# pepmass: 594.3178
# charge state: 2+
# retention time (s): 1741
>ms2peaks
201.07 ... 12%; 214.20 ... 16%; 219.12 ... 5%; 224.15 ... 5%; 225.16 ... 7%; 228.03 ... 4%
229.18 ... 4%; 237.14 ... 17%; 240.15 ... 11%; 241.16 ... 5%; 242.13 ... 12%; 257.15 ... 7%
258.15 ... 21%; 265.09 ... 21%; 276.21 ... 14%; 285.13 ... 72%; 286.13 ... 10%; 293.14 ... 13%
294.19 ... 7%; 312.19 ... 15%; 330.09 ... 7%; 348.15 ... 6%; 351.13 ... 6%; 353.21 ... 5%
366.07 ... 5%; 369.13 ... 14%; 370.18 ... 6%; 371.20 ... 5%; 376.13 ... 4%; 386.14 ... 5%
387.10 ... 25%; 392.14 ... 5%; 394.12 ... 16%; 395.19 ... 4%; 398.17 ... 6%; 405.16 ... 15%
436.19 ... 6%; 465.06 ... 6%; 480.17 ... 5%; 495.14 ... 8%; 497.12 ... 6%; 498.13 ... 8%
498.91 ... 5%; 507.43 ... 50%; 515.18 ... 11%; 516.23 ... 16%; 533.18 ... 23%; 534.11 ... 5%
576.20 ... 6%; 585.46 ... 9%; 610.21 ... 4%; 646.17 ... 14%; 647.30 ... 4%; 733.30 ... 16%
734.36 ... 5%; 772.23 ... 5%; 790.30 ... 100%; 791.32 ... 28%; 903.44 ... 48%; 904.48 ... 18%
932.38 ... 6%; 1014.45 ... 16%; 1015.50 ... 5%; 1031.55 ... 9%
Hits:
1) GVQLGSIQEEK, probability 0.99
Modified residues: none | Formula: C50H86N14O19 | Theoretical neutral mass: 1186.6194 Da | Error: +1.4 ppm | Matched intensity: 63% | Cleavages seen: 8 of 10 | Protein match: Arginine-binding extracellular protein ArtP (artP, P54535) | Residues: 141-151 | Species: Bacillus subtilis | Neutral mass: 1186.621 Da | Peptide ends: one end was not made by the enzyme
Peak assignments:
mz,ion
790.30,y7+
285.13,b3+
507.43,y9-H2O++
903.44,y8+
791.32,y7+ isotope
387.10,y3-H2O+
533.18,y4+
258.15,y2-H2O+
904.48,y8+ isotope
1014.45,y9-NH3+
733.30,y6+
516.23,y9++ or y4-NH3+
405.16,y3+
646.17,y5+
276.21,y2+
515.18,y4-H2O+
585.46,parent-H2O++
1031.55,y9+
257.15,a3+
398.17,b4+
534.11,y4+ isotope
734.36,y6+ isotope
1015.50,y9-NH3+ isotope
647.30,y5+ isotope

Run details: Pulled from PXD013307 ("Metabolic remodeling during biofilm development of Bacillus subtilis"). In terms of species, the sample is from Bacillus subtilis subsp. subtilis NCIB 3610 = ATCC 6051 = DSM 10. Recorded for this sample: strain: NCIB 3610; material: pellicle biofilm cells; time: 32 h. For digestion, trypsin was used. Fragmentation used: HCD. Fragments were measured at unit resolution, so match them within 0.5 m/z.